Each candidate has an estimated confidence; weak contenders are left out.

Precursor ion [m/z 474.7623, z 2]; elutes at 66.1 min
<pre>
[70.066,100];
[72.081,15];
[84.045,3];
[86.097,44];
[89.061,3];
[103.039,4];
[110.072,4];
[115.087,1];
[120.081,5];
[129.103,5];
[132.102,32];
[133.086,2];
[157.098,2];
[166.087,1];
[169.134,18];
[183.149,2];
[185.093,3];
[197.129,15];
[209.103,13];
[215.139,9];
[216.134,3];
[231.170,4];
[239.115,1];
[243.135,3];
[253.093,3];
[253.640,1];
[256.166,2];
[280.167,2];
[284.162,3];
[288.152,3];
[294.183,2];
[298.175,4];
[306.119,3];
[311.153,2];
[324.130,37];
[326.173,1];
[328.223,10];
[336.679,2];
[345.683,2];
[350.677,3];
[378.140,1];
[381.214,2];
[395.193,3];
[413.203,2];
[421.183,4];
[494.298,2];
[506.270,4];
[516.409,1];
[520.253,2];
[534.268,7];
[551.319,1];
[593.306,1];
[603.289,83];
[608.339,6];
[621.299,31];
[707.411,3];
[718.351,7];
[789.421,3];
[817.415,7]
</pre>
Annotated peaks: 132.10 = y1 +L; 231.17 = y2 +V; 328.22 = y3 +P; 209.10 = b2 +AH; 324.13 = b3 +D; 421.18 = b4 +P; 534.27 = b5 +I; 621.30 = b6 +S; 311.15 = b6 2+; 718.35 = b7 +P; 817.42 = b8 +V; 306.12 = b3-H2O; 603.29 = b6-H2O; 350.68 = b7-H2O 2+; 506.27 = a5; 593.31 = a6; 789.42 = a8; 157.10 = internal SP-CO; 169.13 = internal PV-CO; 185.09 = internal SP; 197.13 = internal PV; 253.09 = internal HD; 280.17 = internal PIS-H2O; 284.16 = internal SPV; 298.18 = internal PIS; 326.17 = internal DPI; 413.20 = internal DPIS; 494.30 = internal PISPV; 70.07 = imm. P; 72.08 = imm. V; 86.10 = imm. L/I; 110.07 = imm. H
Rank 1: AHDPISPVL
Est. probability: 99%
Modified residues: none
Chemical formula: C43H69N11O13
Calculated mass: 947.5076 Da
Error: +2.5 ppm
Share of listed intensity explained: 86%
Backbone bonds with an ion: 7 of 8
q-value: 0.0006
Source protein: Glycosaminoglycan xylosylkinase (FAM20B, O75063)
Species: Homo sapiens
Residues the ladder does not order: A1-H2

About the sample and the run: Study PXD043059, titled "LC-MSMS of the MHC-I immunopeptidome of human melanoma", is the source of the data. Material from Homo sapiens was analysed. Sample details: extract: MHC class I immunoprecipitated peptides. No protease digestion was performed before the peptides were measured. Source instrument: orbitrap.